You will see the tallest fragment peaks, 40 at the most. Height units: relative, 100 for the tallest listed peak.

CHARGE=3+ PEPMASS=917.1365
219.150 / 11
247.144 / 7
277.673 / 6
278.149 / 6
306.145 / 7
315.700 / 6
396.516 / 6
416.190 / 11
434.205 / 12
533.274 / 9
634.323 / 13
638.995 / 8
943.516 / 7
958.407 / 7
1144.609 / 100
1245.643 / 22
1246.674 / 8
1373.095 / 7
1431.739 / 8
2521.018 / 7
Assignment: [Carbamidomethyl]-FTQVTPTSLSAQWTPPNVQLTGYR, toss-up
Measured neutral mass: 2748.388 Da
Assignments: a2 (278.15), b2 (306.15), b3-H2O (416.19), b3 (434.21), b4 (533.27), b5 (634.32), y10 (1144.61), y11 (1245.64), y12 (1431.74)

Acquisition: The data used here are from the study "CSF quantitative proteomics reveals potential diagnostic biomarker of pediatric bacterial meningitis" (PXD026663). Sample source (organism): Homo sapiens. Conditions of this sample: material: cerebrospinal fluid. The sample was digested using trypsin. These spectra were measured on Q Exactive. The peak lists were processed by MaxQuant, which moves fragments of known charge to their 1+ m/z.